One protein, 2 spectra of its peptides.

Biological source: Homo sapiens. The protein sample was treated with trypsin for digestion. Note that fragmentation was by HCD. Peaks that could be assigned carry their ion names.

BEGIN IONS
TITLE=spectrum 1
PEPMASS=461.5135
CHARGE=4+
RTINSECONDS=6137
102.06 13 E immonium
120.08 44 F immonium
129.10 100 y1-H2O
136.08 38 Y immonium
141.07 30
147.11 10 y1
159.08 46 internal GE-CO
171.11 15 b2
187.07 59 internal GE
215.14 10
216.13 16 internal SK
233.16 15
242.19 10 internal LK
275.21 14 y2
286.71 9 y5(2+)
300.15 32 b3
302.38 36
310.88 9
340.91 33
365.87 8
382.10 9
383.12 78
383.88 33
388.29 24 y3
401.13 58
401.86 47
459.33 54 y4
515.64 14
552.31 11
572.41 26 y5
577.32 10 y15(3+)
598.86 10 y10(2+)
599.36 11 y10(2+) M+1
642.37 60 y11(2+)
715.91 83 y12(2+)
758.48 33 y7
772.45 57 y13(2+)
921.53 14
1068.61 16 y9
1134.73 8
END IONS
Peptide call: IGELFSKFYGELALKK
Confidence in the match: near certain, 99%

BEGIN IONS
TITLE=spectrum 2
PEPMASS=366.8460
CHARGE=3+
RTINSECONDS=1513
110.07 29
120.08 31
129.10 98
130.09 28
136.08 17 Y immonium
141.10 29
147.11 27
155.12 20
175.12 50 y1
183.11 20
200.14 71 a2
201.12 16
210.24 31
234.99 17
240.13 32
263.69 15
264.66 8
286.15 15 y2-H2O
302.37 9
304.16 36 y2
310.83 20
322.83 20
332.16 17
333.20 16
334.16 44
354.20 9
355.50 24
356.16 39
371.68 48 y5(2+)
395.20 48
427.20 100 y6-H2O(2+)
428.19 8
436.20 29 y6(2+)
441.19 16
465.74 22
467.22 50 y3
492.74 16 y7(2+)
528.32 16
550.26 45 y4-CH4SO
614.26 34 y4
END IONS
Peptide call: NIEKM(+15.99)YER
Confidence in the match: near certain, 99%

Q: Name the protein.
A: DNA-dependent protein kinase catalytic subunit (PRKDC, P78527).